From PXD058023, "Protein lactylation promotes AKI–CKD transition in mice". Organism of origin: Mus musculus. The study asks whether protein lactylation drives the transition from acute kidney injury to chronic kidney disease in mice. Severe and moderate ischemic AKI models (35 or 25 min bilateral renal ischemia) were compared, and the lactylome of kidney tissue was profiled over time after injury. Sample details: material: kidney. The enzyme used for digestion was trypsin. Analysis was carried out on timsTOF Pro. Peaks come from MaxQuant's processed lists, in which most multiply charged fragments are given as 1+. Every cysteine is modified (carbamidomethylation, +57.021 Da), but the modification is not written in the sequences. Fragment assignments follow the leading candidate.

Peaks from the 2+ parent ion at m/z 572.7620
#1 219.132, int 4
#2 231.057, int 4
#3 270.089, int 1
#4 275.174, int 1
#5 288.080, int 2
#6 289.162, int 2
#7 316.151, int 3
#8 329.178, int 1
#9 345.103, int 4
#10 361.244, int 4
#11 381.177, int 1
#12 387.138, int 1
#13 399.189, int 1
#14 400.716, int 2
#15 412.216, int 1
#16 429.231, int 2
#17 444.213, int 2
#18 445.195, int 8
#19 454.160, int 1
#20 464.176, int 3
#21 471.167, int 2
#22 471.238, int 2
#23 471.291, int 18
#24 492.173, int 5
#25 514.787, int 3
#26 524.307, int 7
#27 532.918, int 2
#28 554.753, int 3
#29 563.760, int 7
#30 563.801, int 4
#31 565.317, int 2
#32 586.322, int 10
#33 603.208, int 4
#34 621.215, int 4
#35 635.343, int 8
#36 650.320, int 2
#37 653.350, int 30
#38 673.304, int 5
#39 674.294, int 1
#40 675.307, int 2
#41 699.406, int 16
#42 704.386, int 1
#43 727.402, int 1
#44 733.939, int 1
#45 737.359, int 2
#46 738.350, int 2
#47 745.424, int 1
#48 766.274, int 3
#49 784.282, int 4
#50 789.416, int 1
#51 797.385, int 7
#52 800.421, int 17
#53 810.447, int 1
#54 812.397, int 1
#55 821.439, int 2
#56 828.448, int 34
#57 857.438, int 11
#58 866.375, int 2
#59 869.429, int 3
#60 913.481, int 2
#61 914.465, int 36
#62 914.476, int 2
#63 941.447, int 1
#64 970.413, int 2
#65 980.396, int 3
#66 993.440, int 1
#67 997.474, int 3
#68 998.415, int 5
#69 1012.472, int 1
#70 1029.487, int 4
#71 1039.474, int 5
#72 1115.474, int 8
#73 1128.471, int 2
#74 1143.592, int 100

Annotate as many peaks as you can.
y2 +K[hydroxyisobutyryl]K (361.244), y3 +Y (524.307), y4 +E (653.350), y5 +F (800.421), y5^2+ (400.716), y6 +G (857.438), y6^2+ (429.231), y7 +G (914.465), y8 +D (1029.487), b2 +DD (231.057), b3 +G (288.080), b4 +G (345.103), b5 +F (492.173), b6 +E (621.215), b7 +Y (784.282), b8 +K[hydroxyisobutyryl] (998.415), y4-H2O (635.343), y8-NH3 (1012.472), b6-H2O (603.208), b7-H2O (766.274), b8-H2O (980.396), a5 (464.176), a8 (970.413), prec-H2O^2+ (563.760)

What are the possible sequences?
DDGGFEYK[hydroxyisobutyryl]K [0.85] / other [0.15]

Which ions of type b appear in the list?
b2, b3, b4, b5, b6, b7 and b8.

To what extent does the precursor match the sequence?
The theoretical m/z is 572.7615, which gives an error of +0.9 ppm.